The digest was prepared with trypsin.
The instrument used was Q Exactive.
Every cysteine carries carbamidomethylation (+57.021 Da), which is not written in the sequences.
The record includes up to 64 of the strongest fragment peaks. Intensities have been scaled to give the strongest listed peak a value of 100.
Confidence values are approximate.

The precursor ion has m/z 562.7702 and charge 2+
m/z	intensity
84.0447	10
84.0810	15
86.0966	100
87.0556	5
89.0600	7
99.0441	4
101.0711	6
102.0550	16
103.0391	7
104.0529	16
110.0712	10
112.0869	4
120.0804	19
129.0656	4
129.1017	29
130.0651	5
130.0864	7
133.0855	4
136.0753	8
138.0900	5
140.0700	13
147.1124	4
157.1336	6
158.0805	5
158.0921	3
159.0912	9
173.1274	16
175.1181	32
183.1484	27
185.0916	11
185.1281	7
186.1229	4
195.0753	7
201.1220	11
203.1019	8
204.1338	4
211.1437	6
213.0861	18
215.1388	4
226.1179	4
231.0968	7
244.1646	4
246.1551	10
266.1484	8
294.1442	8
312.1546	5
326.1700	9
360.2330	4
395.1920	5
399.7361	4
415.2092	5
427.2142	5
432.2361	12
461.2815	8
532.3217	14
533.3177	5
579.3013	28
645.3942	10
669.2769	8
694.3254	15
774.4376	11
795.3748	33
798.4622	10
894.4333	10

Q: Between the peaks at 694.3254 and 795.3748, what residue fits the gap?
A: Measured gap 101.0494 versus residue mass 101.0477: a match to threonine (T).

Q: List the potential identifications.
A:
1. ETVTDFWAR (confidence 99%)

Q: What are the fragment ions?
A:
ion	m/z
y1	175.1181
y2	246.1551
y3	432.2361
y4	579.3013
y5	694.3254
y6	795.3748
b2	231.0968
y1-17	158.0921
y3-17	415.2092
b2-18	213.0861
b3-18	312.1546
a1	102.0550
a2	203.1019
E-18 immonium	84.0447
R-17 immonium	112.0869
F immonium	120.0804
W immonium	159.0912